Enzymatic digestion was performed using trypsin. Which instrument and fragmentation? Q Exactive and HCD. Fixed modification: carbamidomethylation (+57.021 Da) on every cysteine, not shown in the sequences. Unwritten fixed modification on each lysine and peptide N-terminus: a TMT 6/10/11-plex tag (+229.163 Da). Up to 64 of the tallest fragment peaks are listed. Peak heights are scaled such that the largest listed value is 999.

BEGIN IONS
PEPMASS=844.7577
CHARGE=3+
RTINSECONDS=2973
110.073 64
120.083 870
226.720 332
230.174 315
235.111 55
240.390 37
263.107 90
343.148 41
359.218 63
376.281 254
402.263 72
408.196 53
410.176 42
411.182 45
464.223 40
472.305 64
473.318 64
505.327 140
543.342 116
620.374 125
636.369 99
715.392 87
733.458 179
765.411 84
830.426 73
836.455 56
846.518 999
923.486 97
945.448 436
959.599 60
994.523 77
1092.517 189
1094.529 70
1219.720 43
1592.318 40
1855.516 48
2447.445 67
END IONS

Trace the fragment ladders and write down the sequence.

Given a precursor m/z of 844.7577 and a charge of 3+, the neutral mass equals 2531.251 Da.

Beginning at water plus a proton (19.018), read the y ions from the C-terminus:
y1 376.281: +357.263 = K(+229.16)
y2 505.327: +129.046 = E
y3 636.369: +131.042 = M
y4 765.411: +129.042 = E
y5 836.455: +71.044 = A
y6 923.486: +87.031 = S
y7 994.523: +71.037 = A
Last y ion to MH+: 1537.74 = an open gap

Start at 1.007 (a proton) and follow the b series from the N-terminus:
b1 359.218: +358.211 = E with the terminal +229.16
b2 472.305: +113.087 = L/I
b3 543.342: +71.037 = A
b5 715.392: +172.050 = a gap that could be D + G
b6 830.426: +115.034 = D
b7 945.448: +115.022 = D
b8 1092.517: +147.069 = F

Joining the ladders at b 1092.517 and y 994.523: 446.23 = an open gap

Partial sequence: ELA<172.050>DDF<446.23>ASAEMEK. Leu and Ile weigh the same, so both are written L.

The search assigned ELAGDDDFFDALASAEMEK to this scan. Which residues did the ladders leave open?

GD weighs 172.048, for the gap of 172.050.
FDAL weighs 446.217, for the gap of 446.23.
Total: 2531.214 Da calculated, 2531.251 Da from the precursor.

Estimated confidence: 99%
Matched peaks: {"120.083": "imm(F)", "230.174": "cleaved tag", "235.111": "internal-DF-CO", "263.107": "internal-DF", "359.218": "b1", "376.281": "y1", "410.176": "internal-DFF", "472.305": "b2", "505.327": "y2", "543.342": "b3", "636.369": "y3", "715.392": "b5", "765.411": "y4", "830.426": "b6", "836.455": "y5", "923.486": "y6", "945.448": "b7", "994.523": "y7", "1092.517": "b8"}